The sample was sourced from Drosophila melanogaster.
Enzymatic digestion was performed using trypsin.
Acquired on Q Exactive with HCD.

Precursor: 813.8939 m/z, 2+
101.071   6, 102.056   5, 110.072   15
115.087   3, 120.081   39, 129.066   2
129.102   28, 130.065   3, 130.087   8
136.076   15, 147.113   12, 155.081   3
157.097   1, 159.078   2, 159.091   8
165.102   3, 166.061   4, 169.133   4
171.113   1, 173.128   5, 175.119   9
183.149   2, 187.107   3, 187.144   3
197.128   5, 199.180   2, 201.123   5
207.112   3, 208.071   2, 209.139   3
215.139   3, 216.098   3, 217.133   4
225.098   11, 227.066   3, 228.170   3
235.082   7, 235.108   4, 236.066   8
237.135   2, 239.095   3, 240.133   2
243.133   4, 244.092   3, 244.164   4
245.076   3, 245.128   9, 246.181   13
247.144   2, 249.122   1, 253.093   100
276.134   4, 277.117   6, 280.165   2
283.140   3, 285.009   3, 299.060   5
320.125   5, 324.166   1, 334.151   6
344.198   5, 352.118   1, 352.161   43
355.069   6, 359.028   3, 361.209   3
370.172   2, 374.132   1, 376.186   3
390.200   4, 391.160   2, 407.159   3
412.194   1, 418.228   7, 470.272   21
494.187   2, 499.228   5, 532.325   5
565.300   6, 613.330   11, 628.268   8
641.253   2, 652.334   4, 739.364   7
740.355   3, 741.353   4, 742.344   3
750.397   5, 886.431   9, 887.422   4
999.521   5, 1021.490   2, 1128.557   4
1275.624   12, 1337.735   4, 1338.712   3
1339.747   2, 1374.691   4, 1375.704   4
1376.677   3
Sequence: DHVFEIFSSFGDVK [near certain, 99%]
Backbone bonds with an ion: 12 of 13
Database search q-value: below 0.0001
Protein match: LD23870p (RnpS1, Q9VHC0)
Residues: 233-246
Residues whose order the peaks leave open: D1-H2
Ions assigned:
253.093	b2
352.161	b3
120.081	imm F
129.102	y1-H2O
110.072	imm H
246.181	y2
1275.624	y11
147.113	y1
225.098	a2
886.431	y8
628.268	b5
130.087	y1-NH3
418.228	y4
235.082	b2-H2O
739.364	y7
334.151	b3-H2O
565.300	y5
277.117	FE internal
999.521	y9
499.228	b4
102.056	imm E
320.125	FGD internal
1375.704	y12 M+1
1374.691	y12
243.133	EI internal
652.334	y6
235.108	FS internal
1128.557	y10
390.200	FEI internal
741.353	b6
228.170	y2-H2O
376.186	VFE internal
215.139	EI-CO internal
361.209	y3
207.112	FS-CO internal
209.139	HV-CO internal
237.135	HV internal
247.144	VF internal
324.166	a3
249.122	FE-CO internal